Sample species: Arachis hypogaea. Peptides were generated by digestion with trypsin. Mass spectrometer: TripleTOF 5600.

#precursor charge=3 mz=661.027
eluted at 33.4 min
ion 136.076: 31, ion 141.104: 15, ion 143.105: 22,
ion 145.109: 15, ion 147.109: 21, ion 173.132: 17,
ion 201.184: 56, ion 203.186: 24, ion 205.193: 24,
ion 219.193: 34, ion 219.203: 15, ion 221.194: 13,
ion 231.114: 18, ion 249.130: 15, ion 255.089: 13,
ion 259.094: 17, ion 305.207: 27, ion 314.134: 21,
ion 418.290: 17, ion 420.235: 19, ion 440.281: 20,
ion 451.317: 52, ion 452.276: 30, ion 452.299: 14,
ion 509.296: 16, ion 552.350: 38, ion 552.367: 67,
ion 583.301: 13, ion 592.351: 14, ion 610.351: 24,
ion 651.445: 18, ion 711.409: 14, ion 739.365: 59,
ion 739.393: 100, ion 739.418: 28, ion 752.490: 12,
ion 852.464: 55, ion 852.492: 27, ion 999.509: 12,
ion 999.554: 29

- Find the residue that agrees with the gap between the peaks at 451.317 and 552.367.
  The gap is 101.050, which matches threonine (T), residue mass 101.048.

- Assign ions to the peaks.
  739.39 -> b4; 552.37 -> y2; 852.46 -> b5; 451.32 -> y1; 452.28 -> b1; 999.55 -> b6; 610.35 -> b3; 651.45 -> y3; 509.30 -> b2; 592.35 -> b3-H2O; 752.49 -> y4

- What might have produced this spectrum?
  [iTRAQ8plex]-FGTEIFTETVTK[iTRAQ8plex], 0.99

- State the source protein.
  Thioredoxin reductase (Ahy_Scaffold1g107240, A0A444WV29), residues 120 to 131.

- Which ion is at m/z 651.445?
  m/z 651.445, ion y3, the last 3 residues (VTK), charge 1+.